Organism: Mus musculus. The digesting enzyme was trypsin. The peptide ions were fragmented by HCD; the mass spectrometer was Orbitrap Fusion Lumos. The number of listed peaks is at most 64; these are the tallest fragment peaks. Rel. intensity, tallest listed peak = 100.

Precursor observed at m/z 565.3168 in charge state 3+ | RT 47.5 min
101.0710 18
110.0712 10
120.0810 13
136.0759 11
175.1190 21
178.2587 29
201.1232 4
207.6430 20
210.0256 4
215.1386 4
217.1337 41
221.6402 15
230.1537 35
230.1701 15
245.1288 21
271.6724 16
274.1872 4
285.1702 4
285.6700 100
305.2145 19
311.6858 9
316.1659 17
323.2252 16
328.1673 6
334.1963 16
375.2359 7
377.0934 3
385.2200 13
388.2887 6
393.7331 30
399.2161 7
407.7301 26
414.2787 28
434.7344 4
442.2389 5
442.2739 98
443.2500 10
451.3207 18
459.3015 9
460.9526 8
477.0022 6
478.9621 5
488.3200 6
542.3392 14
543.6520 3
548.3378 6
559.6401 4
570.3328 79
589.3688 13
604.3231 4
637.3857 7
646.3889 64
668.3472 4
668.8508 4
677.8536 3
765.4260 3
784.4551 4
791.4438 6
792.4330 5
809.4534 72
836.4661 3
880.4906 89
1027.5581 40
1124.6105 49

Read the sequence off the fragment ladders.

Precursor (3+) at m/z 565.3168: neutral mass 1692.929 Da.

From a start of water plus a proton (19.018), the y ions read from the C-terminal end:
y1 175.1190: +156.1012 = R
y2 274.1872: +99.0682 = V
y3 375.2359: +101.0487 = T
y4 488.3200: +113.0841 = L/I
y5 589.3688: +101.0488 = T
y6 646.3889: +57.0201 = G
y7 809.4534: +163.0645 = Y
y8 880.4906: +71.0372 = A
y9 1027.5581: +147.0675 = F
y10 1124.6105: +97.0524 = P
MH+ - last y ion: 569.33 = a mass that would fit H + Q, after taking off the terminal +304.21

b ions read from the N-terminal end; the starting point is a proton (1.007):
b1 442.2739: +441.2666 = H with the terminal +304.21
b2 570.3328: +128.0589 = Q

Record: peptide (+304.21)-HQPFAYGTLTVR, matched; mass 1692.927 Da, calculated. These steps cannot tell L from I.

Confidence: 0.99
Marked peaks: 101.0710 immonium Q, 110.0712 immonium H, 120.0810 immonium F, 136.0759 immonium Y, 175.1190 y1, 201.1232 TV internal, 215.1386 TL internal, 217.1337 PF-CO internal, 221.6402 b1(2+), 245.1288 PF internal, 274.1872 y2, 285.6700 b2(2+), 305.2145 intact tag, 316.1659 PFA internal, 334.1963 b3(2+), 375.2359 y3, 399.2161 b4-NH3(2+), 407.7301 b4(2+), 414.2787 a1, 434.7344 b5-NH3(2+), 442.2739 b1, 443.2500 b5(2+), 488.3200 y4, 542.3392 a2, 559.6401 precursor-NH3(3+), 570.3328 b2, 589.3688 y5, 646.3889 y6, 791.4438 y7-H2O, 792.4330 y7-NH3, 809.4534 y7, 880.4906 y8, 1027.5581 y9, 1124.6105 y10